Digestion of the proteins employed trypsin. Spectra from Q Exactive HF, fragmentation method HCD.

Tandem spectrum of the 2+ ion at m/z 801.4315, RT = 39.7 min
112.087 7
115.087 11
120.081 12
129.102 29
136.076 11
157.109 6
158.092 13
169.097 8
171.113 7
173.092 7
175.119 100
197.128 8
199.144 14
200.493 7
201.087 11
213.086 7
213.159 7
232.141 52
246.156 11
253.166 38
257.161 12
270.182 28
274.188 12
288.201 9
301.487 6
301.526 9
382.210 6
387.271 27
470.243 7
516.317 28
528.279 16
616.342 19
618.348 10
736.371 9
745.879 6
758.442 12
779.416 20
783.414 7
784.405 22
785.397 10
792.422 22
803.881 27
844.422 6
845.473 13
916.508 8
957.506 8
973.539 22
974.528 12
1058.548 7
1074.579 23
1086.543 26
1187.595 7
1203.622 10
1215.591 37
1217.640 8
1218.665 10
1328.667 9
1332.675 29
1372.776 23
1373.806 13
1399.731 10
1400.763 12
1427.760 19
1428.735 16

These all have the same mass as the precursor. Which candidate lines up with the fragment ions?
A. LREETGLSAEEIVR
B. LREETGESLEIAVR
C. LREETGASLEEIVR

Pick C, LREETGASLEEIVR. Tally of matched b and y ions: 15 for A, 10 for B and 18 for C.

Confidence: confident, 99%
Ion assignments: 112.09 imm(R-NH3), 157.11 y1-H2O, 158.09 y1-NH3, 175.12 y1, 213.16 int. IV, 253.17 b2-NH3, 257.16 y2-NH3, 274.19 y2, 382.21 b3-NH3, 387.27 y3, 470.24 b9-H2O++, 516.32 y4, 528.28 b4, 736.37 y13-NH3++, 758.44 y6, 792.42 p-H2O++, 844.42 b8, 845.47 y7, 916.51 y8, 957.51 b9, 973.54 y9, 1058.55 a10, 1074.58 y10, 1086.54 b10, 1187.60 a11, 1203.62 y11, 1215.59 b11, 1328.67 b12, 1332.68 y12, 1427.76 b13